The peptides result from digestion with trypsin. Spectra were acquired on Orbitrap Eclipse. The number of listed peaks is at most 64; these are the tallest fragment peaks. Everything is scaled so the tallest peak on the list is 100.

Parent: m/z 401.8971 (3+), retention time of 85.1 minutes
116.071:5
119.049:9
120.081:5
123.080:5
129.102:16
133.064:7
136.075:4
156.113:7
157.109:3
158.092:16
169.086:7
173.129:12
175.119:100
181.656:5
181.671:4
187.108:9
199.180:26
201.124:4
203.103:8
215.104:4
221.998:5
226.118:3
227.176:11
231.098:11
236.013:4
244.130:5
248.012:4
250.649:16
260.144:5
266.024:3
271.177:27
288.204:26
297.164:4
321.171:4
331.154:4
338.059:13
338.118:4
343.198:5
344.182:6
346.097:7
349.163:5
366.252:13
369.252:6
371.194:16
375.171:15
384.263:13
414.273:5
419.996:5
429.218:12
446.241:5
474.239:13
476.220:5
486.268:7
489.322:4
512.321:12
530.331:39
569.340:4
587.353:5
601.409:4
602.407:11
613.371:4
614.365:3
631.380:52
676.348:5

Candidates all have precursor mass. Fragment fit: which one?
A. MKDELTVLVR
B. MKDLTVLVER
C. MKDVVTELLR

C, i.e. MKDVVTELLR.

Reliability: 0.99
Fragment assignments: y1 at 175.12, y2 at 288.20, y4 at 530.33, y5 at 631.38, b2 at 260.14, b3 at 375.17, b4 at 474.24, y1-H2O at 157.11, y1-NH3 at 158.09, y2-NH3 at 271.18, y3-NH3 at 384.26, y4-H2O at 512.32, y5-H2O at 613.37, a4 at 446.24, internal VT-CO at 173.13, internal DV-CO at 187.11, internal LL-CO at 199.18, internal VT at 201.12, internal TE-CO at 203.10, internal DV at 215.10, internal LL at 227.18, internal TE at 231.10, internal KD at 244.13, internal KDV at 343.20, internal TEL at 344.18